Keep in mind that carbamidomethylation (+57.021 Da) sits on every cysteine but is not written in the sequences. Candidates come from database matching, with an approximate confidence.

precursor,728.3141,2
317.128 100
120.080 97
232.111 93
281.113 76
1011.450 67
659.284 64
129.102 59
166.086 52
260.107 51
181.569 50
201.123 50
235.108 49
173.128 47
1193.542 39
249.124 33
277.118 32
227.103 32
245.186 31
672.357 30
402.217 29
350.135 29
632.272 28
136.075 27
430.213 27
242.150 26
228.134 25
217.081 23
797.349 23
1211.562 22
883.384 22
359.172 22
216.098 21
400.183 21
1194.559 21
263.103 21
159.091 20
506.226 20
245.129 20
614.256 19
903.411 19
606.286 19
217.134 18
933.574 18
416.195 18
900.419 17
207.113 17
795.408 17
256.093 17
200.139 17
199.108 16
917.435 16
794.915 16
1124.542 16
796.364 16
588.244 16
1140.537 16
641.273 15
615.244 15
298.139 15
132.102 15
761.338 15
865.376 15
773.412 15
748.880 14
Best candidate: CVGIGGDPFNGTDF
Estimated confidence: 99%
Calculated monoisotopic mass: 1454.6136 Da | Explained intensity: 39% | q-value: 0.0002 | Species: Homo sapiens | Order not fixed by the main ion series: C1-V2, G5-D7, P8-F9, N10-T12
Labelled peaks: 317.128 = b3, 120.080 = imm. F, 232.111 = a2, 281.113 = y2, 659.284 = b7, 166.086 = y1, 260.107 = b2, 402.217 = a4, 632.272 = internal PFNGTD, 430.213 = b4, 228.134 = internal GIG, 797.349 = y7, 359.172 = internal PFN, 263.103 = y2-H2O, 903.411 = b9, 416.195 = internal PFNG, 641.273 = b7-H2O

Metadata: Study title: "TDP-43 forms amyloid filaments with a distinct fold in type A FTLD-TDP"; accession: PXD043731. Organism: Homo sapiens. The study determines cryo-EM structures of assembled TDP-43 filaments from prefrontal cortex of individuals with type A FTLD-TDP. Mass spectrometry of the sarkosyl-insoluble, pronase-treated filament fraction was used to identify post-translational modifications of assembled TDP-43. The two runs are STAGE-tip fractions of chymotryptic digests; there is no control group. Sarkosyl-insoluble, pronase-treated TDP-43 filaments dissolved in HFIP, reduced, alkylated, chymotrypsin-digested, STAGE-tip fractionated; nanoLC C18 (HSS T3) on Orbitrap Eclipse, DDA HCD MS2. The proteins underwent chymotrypsin digestion. Instrument: Orbitrap Eclipse (fragmentation by HCD).